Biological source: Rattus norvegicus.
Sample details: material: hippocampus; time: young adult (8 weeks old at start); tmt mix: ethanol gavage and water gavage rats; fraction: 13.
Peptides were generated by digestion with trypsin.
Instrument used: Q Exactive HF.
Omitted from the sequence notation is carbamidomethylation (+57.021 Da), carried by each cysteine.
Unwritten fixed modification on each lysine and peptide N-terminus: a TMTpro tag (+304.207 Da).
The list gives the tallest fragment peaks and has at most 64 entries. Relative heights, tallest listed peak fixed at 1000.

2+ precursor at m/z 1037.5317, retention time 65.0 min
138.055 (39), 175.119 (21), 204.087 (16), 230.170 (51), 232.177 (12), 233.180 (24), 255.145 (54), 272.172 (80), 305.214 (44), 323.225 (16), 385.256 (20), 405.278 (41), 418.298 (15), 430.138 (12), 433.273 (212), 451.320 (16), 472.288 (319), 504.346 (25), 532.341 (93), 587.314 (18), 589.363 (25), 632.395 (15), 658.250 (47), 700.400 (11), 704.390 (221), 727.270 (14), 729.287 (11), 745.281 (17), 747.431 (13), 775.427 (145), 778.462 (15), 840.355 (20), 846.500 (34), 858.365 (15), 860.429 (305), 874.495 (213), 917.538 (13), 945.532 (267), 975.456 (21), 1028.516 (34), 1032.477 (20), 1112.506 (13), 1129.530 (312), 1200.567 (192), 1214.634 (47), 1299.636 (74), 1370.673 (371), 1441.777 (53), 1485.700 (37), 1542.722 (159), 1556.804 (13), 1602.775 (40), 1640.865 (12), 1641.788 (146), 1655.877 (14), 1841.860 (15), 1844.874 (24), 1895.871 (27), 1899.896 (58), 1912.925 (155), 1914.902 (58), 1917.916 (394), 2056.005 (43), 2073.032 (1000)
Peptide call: QVGDAVAPGDCLDSIPR [0.99]
Chemical formula: C81[13C]7H145N23[15N]2O30S | Theoretical neutral mass: 2073.0485 Da | Error: +0.1 ppm | Organism: Rattus norvegicus | Measured neutral mass: 2073.049 Da | Order not shown by the fragments: none
Peaks accounted for: y(1) at 175.119 | y(2)-NH3 at 255.145 | y(2) at 272.172 | tag ion at 305.214 | y(3) at 385.256 | a(1) at 405.278 | PGDC internal at 430.138 | b(1) at 433.273 | y(4) at 472.288 | a(2) at 504.346 | b(2) at 532.341 | y(5) at 587.314 | b(3) at 589.363 | PGDCLD internal at 658.250 | y(6) at 700.400 | b(4) at 704.390 | a(5) at 747.431 | b(5) at 775.427 | a(6) at 846.500 | y(7) at 860.429 | b(6) at 874.495 | a(7) at 917.538 | b(7) at 945.532 | y(8) at 975.456 | parent-H2O^2 at 1028.516 | y(9) at 1032.477 | y(10)-NH3 at 1112.506 | y(10) at 1129.530 | y(11) at 1200.567 | b(10) at 1214.634 | y(12) at 1299.636 | y(13) at 1370.673 | y(14) at 1485.700 | y(15) at 1542.722 | b(13) at 1602.775 | y(16) at 1641.788